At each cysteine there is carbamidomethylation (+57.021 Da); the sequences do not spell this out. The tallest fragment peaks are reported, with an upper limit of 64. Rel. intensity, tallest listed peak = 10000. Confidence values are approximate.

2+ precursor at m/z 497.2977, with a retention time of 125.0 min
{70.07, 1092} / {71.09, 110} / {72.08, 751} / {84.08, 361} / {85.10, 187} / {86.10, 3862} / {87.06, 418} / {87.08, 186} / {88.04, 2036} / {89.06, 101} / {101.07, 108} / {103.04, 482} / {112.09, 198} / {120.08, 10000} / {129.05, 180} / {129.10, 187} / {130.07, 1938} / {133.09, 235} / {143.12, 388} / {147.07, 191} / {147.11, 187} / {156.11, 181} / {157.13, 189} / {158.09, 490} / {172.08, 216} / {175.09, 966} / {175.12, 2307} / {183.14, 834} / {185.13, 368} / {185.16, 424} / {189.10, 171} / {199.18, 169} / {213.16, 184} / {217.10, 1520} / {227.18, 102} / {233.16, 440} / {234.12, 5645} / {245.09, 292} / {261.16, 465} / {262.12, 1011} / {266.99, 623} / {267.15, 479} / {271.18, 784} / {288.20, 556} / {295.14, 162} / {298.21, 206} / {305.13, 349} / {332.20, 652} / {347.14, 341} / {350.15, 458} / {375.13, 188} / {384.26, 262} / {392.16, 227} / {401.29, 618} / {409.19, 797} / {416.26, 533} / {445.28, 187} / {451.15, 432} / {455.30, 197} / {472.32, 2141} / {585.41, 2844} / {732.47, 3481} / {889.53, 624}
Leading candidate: NFFLALLR - high
Calculated monoisotopic mass: 992.5807 Da; Explained intensity: 70%; Cleavages seen: 6 of 7; Protein: NAD(P)H-quinone oxidoreductase subunit 5, chloroplastic (ndhF, Q2PMM9); Protein's organism: Glycine max; Order not shown by the fragments: N1-F2
What each peak is: 86.10 -> Imm-L/I | 87.06 -> a1 | 112.09 -> Imm-R-NH3 | 120.08 -> Imm-F | 157.13 -> LA-CO internal | 158.09 -> y1-NH3 | 175.12 -> y1 | 185.13 -> LA internal | 199.18 -> LL-CO internal | 227.18 -> LL internal | 233.16 -> FL-CO internal | 234.12 -> a2 | 245.09 -> b2-NH3 | 261.16 -> FL internal | 262.12 -> b2 | 267.15 -> FF-CO internal | 271.18 -> y2-NH3 | 288.20 -> y2 | 295.14 -> FF internal | 298.21 -> LAL internal | 332.20 -> FLA internal | 384.26 -> y3-NH3 | 392.16 -> b3-NH3 | 401.29 -> y3 | 409.19 -> b3 | 455.30 -> y4-NH3 | 472.32 -> y4 | 585.41 -> y5 | 732.47 -> y6

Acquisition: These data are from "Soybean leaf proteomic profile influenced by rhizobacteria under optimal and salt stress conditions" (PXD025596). The specimen is from Glycine max. Experimental condition: material: leaf; setting: growth chamber, vermiculite; time: 28 days after planting. Digest: trypsin. The mass spectrometer used for acquisition was Q Exactive HF.